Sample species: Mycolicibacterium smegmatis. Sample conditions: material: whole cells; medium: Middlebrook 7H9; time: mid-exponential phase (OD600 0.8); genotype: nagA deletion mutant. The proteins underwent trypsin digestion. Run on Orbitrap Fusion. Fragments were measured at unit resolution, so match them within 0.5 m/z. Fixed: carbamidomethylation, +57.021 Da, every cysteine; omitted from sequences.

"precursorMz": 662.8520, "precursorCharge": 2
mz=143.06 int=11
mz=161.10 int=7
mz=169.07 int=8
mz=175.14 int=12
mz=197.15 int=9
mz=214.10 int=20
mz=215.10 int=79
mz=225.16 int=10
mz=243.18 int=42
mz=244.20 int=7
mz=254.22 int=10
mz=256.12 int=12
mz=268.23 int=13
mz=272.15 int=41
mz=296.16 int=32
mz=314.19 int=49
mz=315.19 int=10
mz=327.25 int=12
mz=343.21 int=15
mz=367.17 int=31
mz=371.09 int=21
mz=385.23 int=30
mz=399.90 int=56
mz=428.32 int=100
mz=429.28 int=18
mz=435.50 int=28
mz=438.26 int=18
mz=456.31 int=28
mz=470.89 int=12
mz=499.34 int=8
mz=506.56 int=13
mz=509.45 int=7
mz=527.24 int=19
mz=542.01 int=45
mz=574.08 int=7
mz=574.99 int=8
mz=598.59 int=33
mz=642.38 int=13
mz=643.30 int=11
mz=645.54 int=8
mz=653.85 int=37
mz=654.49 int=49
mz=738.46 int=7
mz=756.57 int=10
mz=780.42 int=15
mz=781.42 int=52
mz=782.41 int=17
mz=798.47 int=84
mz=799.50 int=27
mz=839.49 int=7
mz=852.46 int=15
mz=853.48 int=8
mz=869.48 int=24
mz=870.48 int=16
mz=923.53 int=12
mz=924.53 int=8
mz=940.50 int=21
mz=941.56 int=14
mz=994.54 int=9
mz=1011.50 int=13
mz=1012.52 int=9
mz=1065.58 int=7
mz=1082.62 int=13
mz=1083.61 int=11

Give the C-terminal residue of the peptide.
Arginine, i.e. R.

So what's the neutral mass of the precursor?
1323.689 Da; that is (m/z − 1.00728) times 2.

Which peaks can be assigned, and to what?
175.14 y1
272.15 y2
428.32 y3
798.47 y7
399.90 y7(2+)
869.48 y8
435.50 y8(2+)
940.50 y9
470.89 y9(2+)
1011.50 y10
506.56 y10(2+)
1082.62 y11
542.01 y11(2+)
598.59 y12(2+)
243.18 b2
314.19 b3
385.23 b4
456.31 b5
527.24 b6
254.22 y2-H2O
780.42 y7-H2O
781.42 y7-NH3
852.46 y8-NH3
923.53 y9-NH3
994.54 y10-NH3
1065.58 y11-NH3
225.16 b2-H2O
296.16 b3-H2O
367.17 b4-H2O
438.26 b5-H2O
509.45 b6-H2O
215.10 a2
499.34 a6
653.85 p-H2O(2+)
429.28 y3 isotope
799.50 y7 isotope
853.48 y8-NH3 isotope
870.48 y8 isotope
924.53 y9-NH3 isotope
941.56 y9 isotope
1012.52 y10 isotope
1083.61 y11 isotope

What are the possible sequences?
* ELAAAAPASDRPR: high

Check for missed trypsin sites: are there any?
There are none.

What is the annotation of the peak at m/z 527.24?
m/z 527.24 represents b6, namely the first 6 residues (ELAAAA), charge 1+.